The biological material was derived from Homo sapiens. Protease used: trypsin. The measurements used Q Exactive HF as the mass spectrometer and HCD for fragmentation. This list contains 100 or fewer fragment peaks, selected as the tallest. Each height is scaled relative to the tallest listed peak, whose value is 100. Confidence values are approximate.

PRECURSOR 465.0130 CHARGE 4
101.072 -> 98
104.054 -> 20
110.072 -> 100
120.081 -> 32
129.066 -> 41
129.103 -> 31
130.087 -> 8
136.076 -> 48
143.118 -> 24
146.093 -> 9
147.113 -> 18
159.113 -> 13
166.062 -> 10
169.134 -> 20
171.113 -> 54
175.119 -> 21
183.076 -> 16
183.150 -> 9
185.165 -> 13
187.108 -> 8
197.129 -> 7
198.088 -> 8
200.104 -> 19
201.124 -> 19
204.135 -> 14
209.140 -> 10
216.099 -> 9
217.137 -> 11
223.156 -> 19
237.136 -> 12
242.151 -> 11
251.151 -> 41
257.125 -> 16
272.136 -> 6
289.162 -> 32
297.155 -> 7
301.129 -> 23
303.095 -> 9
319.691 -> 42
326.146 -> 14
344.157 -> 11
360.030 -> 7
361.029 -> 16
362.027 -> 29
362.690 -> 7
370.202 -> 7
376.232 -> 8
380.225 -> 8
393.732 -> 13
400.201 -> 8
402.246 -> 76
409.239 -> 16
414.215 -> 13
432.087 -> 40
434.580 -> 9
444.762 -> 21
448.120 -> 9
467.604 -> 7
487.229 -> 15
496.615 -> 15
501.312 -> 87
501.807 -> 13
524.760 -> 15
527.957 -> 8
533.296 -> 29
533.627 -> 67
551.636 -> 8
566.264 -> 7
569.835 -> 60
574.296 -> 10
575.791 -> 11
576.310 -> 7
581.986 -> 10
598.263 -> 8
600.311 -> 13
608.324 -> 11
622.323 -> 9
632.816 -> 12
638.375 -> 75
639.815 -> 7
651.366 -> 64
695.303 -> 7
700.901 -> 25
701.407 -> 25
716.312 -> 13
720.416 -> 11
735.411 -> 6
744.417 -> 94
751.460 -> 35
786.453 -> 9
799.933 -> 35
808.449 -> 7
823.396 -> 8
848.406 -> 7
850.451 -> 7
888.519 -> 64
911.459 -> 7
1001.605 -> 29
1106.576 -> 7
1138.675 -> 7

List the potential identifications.
1) LGAQSVYHLHIHVLGGR | near certain, 99%

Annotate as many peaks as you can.
110.072	immonium H
101.072	immonium Q
744.417	y13++
501.312	y5
402.246	y4
638.375	y6
651.366	y11++
888.519	y8
569.835	y10++
171.113	b2
136.076	immonium Y
319.691	y6++
251.151	int(HL)
129.066	int(GA)
799.933	y14-NH3++
751.460	y7
289.162	y3
1001.605	y9
701.407	y12++ iso1
700.901	y12++
143.118	a2
301.129	int(YH)
175.119	y1
444.762	y8++
223.156	int(HL-CO)
200.104	int(AQ)
257.125	int(GAQ)
496.615	y13+++
487.229	int(SVYH)
414.215	int(YHL)
159.113	int(SV-CO)
237.136	int(HV)
242.151	b3
344.157	int(GAQS)
581.986	y16+++
209.140	int(HV-CO)
434.580	y11+++
216.099	int(QS)
400.201	int(VYH)
376.232	y7++
380.225	y10+++
198.088	int(QS-H2O)
187.108	int(SV)
467.604	y12+++
808.449	y14++
1106.576	b10
272.136	y3-NH3
735.411	y13-H2O++

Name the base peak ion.
m/z 110.072 represents immonium H, namely the immonium ion of histidine.

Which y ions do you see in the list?
y1, y3, y4, y5, y6, y7, y8, y9, y10, y11, y12, y13, y14 and y16.

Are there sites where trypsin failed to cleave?
None.